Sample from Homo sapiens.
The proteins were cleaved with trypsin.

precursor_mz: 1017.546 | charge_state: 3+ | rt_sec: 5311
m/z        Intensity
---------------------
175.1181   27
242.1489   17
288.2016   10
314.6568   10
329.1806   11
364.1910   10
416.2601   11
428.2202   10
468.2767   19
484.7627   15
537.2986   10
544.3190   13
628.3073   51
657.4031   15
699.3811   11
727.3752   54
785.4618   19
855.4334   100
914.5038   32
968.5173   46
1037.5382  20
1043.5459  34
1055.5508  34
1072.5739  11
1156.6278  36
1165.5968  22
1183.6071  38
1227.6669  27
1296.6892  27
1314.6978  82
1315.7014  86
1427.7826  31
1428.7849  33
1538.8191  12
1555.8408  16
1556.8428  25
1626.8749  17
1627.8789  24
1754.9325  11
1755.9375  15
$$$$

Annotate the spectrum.
y1 175.12, y2 288.20, y3 416.26, y4 544.32, y5 657.40, y6 785.46, y7 914.50, y8 1043.55, y9 1156.63, y10 1227.67, y11 1314.70, y12 1427.78, y13 1555.84, y14 1626.87, y15 1754.93, b1 468.28, b2 628.31, b3 727.38, b4 855.43, b5 968.52, b6 1055.55, b7 1183.61, b8 1296.69, y13-NH3 1538.82, b6-H2O 1037.54, b7-H2O 1165.60, a3 699.38, int QL 242.15, int QLS 329.18, y11 isotope 1315.70, y12 isotope 1428.78, y13 isotope 1556.84, y14 isotope 1627.88, y15 isotope 1755.94

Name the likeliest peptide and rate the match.
[+304.2071]-YC[+57.0215]VQLSQIQAQISALEEQLQQIR - 0.99

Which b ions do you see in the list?
b1, b2, b3, b4, b5, b6, b7 and b8.